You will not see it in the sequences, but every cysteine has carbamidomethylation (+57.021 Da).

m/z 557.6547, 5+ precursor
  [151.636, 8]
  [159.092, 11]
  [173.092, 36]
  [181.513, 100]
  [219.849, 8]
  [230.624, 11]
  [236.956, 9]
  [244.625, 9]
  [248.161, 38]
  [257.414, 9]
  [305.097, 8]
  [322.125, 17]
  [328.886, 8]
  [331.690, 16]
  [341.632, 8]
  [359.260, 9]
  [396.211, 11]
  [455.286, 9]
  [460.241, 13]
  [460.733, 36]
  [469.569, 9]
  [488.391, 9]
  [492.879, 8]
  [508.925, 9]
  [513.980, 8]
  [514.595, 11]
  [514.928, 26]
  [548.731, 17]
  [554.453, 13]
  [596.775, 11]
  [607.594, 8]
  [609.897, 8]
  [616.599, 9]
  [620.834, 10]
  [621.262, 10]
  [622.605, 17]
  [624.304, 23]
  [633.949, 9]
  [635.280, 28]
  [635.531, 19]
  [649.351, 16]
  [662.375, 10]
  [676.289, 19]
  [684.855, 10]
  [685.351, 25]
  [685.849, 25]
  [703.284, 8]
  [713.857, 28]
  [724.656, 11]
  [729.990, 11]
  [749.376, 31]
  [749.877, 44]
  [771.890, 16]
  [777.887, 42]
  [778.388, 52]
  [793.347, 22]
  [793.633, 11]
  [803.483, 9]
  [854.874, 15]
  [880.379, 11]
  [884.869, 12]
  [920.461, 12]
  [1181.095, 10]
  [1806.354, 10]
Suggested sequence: SALRPHEEPTEWCDAHGVDHPDTK
ID confidence: very likely, 90%
Modified residues: only the fixed ones
Elemental formula: C118H174N36O41S
Calculated mass: 2783.2358 Da
Cleavages seen: 9 of 23
From protein: Uncharacterized protein (CHLRE_07g354850v5, A0A2K3DLM1)
Residues: 209-232
Species: Chlamydomonas reinhardtii
Observed mass: 2783.237 Da
Peaks accounted for:
| m/z | ion |
|---|---|
| 159.092 | immonium W |
| 173.092 | y3-18^2+ |
| 230.624 | y4^2+ |
| 248.161 | y2 |
| 331.690 | b6^2+ |
| 396.211 | b7^2+ |
| 460.241 | y4 |
| 460.733 | b8^2+ |
| 624.304 | b11^2+ |
| 662.375 | b6 |
| 676.289 | y12^2+ |
| 729.990 | b19^3+ |
| 854.874 | b14^2+ |
| 920.461 | b8 |

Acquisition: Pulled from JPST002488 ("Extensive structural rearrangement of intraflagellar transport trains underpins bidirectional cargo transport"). Origin (species): Chlamydomonas reinhardtii. Recorded for this sample: strain: CC-4422 (dhc1b-3, mt+); genotype: dhc1b-3 temperature-sensitive dynein-2 heavy chain mutant; material: cilia; treatment: 34 °C for 10 hours, in situ DSSO cross-linking; medium: Tris-acetate-phosphate (TAP); extract: DSSO cross-linked peptides, size exclusion chromatography fraction; fraction: SEC A3. Digestion protease: trypsin. Data were collected on Orbitrap Eclipse.